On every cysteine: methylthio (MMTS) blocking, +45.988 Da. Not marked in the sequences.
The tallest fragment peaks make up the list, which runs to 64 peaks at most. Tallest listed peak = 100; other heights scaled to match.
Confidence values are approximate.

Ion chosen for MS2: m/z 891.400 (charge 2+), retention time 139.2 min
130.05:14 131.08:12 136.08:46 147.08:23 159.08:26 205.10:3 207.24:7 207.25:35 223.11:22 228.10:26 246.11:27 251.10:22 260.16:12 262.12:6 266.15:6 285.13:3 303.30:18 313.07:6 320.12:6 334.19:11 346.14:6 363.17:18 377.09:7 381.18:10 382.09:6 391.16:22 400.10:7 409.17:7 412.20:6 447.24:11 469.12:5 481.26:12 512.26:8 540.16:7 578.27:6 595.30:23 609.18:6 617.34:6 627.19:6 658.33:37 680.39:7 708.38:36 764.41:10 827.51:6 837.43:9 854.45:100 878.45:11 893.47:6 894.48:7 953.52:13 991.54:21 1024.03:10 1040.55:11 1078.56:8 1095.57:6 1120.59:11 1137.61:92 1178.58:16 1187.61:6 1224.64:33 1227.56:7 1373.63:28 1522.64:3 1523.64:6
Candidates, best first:
1. SASYCSPSVPVHFNIQ 99%
Modified residues: only the fixed ones
Monoisotopic mass: 1780.7913 Da
Intensity explained: 74%
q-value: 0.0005
Protein match: Inactive tyrosine-protein kinase PRAG1 (Prag1, Q571I4)
Specificity: one end was not made by the enzyme
Matched peaks: 147.08 = y1 | 260.16 = y2 | 658.33 = y5 | 854.45 = y7 | 953.52 = y8 | 1040.55 = y9 | 1137.61 = y10 | 1224.64 = y11 | 1373.63 = y12 | 159.08 = b2 | 246.11 = b3 | 409.17 = b4 | 1522.64 = b14 | 130.05 = y1-NH3 | 837.43 = y7-NH3 | 1120.59 = y10-NH3 | 228.10 = b3-H2O | 391.16 = b4-H2O | 540.16 = b5-H2O | 627.19 = b6-H2O | 131.08 = a2 | 381.18 = a4 | 223.11 = int. SY-CO | 251.10 = int. SY | 262.12 = int. FN | 285.13 = int. HF | 313.07 = int. YC | 334.19 = int. PVH | 382.09 = int. SYC-H2O | 400.10 = int. SYC | 481.26 = int. PVHF | 512.26 = int. HFNI | 595.30 = int. PVHFN | 617.34 = int. PSVPVH | 708.38 = int. PVHFNI | 136.08 = immonium Y | 1523.64 = b14 isotope

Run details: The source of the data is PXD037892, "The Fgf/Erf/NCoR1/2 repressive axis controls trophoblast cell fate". The sample originates from Mus musculus. The sample: strain: TSGFP trophoblast stem cell line; material: trophoblast stem cells; genotype: Tbl1x-3xFlag overexpression; treatment: PD0325901; dose: 3 µM; extract: anti-FLAG co-immunoprecipitation of nuclear extract, on-bead digest; method: Q Exactive HF. The digesting enzyme was trypsin. Peptide fragmentation: HCD.